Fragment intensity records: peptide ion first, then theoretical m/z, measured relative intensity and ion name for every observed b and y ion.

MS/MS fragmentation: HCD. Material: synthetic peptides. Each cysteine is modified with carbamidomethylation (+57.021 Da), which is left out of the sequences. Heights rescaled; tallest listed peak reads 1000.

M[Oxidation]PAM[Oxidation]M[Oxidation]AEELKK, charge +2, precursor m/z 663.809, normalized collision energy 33
147.113 [1000] y1+
245.095 [480] b2+
275.208 [700] y2+
316.133 [420] b3+
388.292 [320] y3+
463.168 [160] b4+
517.334 [160] y4+
541.765 [290] y9++
590.291 [780] y10++
646.377 [210] y5+
717.414 [500] y6+
864.450 [370] y7+
939.326 [210] b8+
1011.485 [400] y8+
1082.522 [340] y9+

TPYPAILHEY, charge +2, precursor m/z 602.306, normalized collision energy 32
182.081 [40] y1+
199.108 [390] b2+
311.124 [20] y2+
362.171 [270] b3+
421.724 [440] y7++
447.248 [100] b8++
448.183 [440] y3+
459.224 [20] b4+
503.256 [130] y8++
511.769 [80] b9++
530.261 [20] b5+
551.782 [70] y9++
561.267 [180] y4+
643.345 [50] b6+
674.351 [110] y5+
745.388 [180] y6+
756.429 [90] b7+
842.441 [1000] y7+
893.488 [30] b8+
1005.504 [220] y8+
1102.557 [20] y9+

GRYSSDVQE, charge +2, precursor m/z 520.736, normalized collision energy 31
148.060 [160] y1+
276.119 [40] y2+
333.646 [30] b6++
383.180 [20] b7++
464.225 [20] b4+
490.214 [20] y4+
666.284 [1000] b6+
765.353 [320] b7+
893.411 [160] b8+

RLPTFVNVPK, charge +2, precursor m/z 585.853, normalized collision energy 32
147.113 [100] y1+
244.166 [1000] y2+
270.192 [30] b2+
343.234 [50] y3+
357.719 [60] b6++
414.740 [50] b7++
457.277 [20] y4+
464.274 [40] b8++
468.293 [30] b4+
615.361 [190] b5+
714.430 [150] b6+
828.473 [450] b7+
901.514 [20] y8+
927.541 [510] b8+

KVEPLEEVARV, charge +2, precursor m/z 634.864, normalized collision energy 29
228.171 [170] b2+
274.187 [30] y2+
345.224 [90] y3+
357.213 [500] b3+
408.235 [20] y7++
444.293 [110] y4+
456.761 [160] y8++
521.282 [60] y9++
567.350 [20] b5+
573.336 [160] y5+
576.325 [60] b10++
696.393 [30] b6+
702.378 [110] y6+
815.462 [60] y7+
825.435 [20] b7+
912.515 [1000] y8+
924.504 [20] b8+
1041.557 [490] y9+
1140.626 [230] y10+

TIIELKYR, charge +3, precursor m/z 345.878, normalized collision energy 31
175.119 [320] y1+
215.139 [560] b2+
233.642 [30] y3++
290.184 [110] y4++
338.182 [360] y2+
354.706 [100] y5++
411.248 [330] y6++
466.277 [420] y3+
467.790 [20] y7++
579.361 [1000] y4+
708.404 [950] y5+
821.488 [120] y6+